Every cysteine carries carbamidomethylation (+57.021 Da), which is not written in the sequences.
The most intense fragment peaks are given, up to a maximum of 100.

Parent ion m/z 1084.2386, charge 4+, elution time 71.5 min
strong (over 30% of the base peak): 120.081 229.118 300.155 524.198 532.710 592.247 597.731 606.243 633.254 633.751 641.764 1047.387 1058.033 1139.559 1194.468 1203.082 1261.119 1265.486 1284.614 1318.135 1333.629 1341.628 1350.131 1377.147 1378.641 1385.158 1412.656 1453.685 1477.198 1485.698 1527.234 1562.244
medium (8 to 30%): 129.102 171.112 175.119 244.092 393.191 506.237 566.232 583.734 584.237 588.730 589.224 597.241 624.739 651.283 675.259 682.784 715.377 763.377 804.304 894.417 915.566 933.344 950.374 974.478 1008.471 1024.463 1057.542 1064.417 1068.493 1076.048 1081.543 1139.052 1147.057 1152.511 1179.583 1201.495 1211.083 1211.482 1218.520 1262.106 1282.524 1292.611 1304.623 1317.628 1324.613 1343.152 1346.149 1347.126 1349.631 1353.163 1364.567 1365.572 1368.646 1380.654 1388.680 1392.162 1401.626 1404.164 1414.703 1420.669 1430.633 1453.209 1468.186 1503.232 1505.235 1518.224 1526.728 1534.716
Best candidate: QM(ox)REMEENFAVEAANYQDTIGRLQDEIQNMKEEMAR
Conf.: 0.50
Not ruled out: QMREM(ox)EENFAVEAANYQDTIGRLQDEIQNMKEEMAR, probability 0.35
Protein: Vimentin (VIM, P08670) | Precursor neutral mass: 4332.925 Da
Labelled peaks for the first candidate:
120.081  Imm-F
171.112  internal-AV
175.119  y(1)+
229.118  internal-VE
244.092  internal-EN
300.155  internal-AVE
506.237  y(4)+
524.198  b(8)-NH3++
532.710  b(8)++
597.241  b(9)-H2O++
597.731  b(9)-NH3++
606.243  b(9)++
633.254  b(10)-NH3++
633.751  b(10)-NH3++ isotope
641.764  b(10)++
675.259  b(5)-NH3+
682.784  b(11)-NH3++
763.377  y(6)+
804.304  b(6)-NH3+
894.417  y(7)+
933.344  b(7)-NH3+
950.374  b(7)+
974.478  y(16)++
1008.471  y(8)+
1047.387  b(8)-NH3+
1064.417  b(8)+
1081.543  y(18)++
1139.052  y(19)++
1139.559  y(19)++ isotope
1194.468  b(9)-NH3+
1203.082  y(20)++
1211.482  b(9)+
1218.520  b(10)-CH4SO+
1265.486  b(10)-NH3+
1282.524  b(10)+
1284.614  y(21)++
1341.628  y(22)++
1364.567  b(11)-NH3+
1365.572  b(11)-NH3+ isotope
1368.646  y(23)-NH3++
1377.147  y(23)++
1378.641  y(11)+
1404.164  y(24)-NH3++
1412.656  y(24)++
1468.186  y(25)-H2O++
1477.198  y(25)++
1518.224  y(26)-NH3++
1526.728  y(26)++
1527.234  y(26)++ isotope
1562.244  y(27)++

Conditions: The biological source of the sample is Homo sapiens. Experimental condition: clinical group: histologically normal; time: fetal; material: ovary; extract: basic reversed-phase peptide fractionation; method: basic reversed-phase fractionation, LTQ Orbitrap Elite; fraction: 17. Cleavage enzyme: trypsin. Peptide fragmentation: HCD.